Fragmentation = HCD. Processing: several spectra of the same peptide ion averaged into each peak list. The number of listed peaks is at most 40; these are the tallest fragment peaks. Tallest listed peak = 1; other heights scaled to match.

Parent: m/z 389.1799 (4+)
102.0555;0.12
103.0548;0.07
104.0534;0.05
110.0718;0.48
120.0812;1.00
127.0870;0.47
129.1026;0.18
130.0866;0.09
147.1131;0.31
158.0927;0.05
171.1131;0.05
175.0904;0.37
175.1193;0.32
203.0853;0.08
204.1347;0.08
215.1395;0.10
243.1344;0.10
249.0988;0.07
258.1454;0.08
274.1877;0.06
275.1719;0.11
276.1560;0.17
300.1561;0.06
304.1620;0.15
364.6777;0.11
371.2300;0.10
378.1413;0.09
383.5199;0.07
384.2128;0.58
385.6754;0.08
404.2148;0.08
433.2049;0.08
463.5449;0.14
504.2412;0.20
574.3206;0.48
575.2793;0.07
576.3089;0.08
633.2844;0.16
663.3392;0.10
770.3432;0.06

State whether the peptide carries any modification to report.
No, none to report.

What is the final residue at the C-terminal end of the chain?
The residue is arginine (R).

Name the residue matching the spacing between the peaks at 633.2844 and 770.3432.
The residue mass of histidine (H) is 137.0589, which matches the gap of 137.0588.

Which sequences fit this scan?
FEEHLQHEAEER
Probability correct: 99%

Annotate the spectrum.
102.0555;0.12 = imm. E
103.0548;0.07 = ?
104.0534;0.05 = ?
110.0718;0.48 = imm. H
120.0812;1.00 = imm. F
127.0870;0.47 = ?
129.1026;0.18 = ?
130.0866;0.09 = ?
147.1131;0.31 = ?
158.0927;0.05 = y1-NH3
171.1131;0.05 = ?
175.0904;0.37 = ?
175.1193;0.32 = y1
203.0853;0.08 = ?
204.1347;0.08 = ?
215.1395;0.10 = ?
243.1344;0.10 = ?
249.0988;0.07 = ?
258.1454;0.08 = ?
274.1877;0.06 = ?
275.1719;0.11 = ?
276.1560;0.17 = ?
300.1561;0.06 = ?
304.1620;0.15 = y2
364.6777;0.11 = ?
371.2300;0.10 = ?
378.1413;0.09 = ?
383.5199;0.07 = y9+++
384.2128;0.58 = ?
385.6754;0.08 = y6++
404.2148;0.08 = ?
433.2049;0.08 = y3
463.5449;0.14 = ?
504.2412;0.20 = y4
574.3206;0.48 = ?
575.2793;0.07 = ?
576.3089;0.08 = ?
633.2844;0.16 = y5
663.3392;0.10 = ?
770.3432;0.06 = y6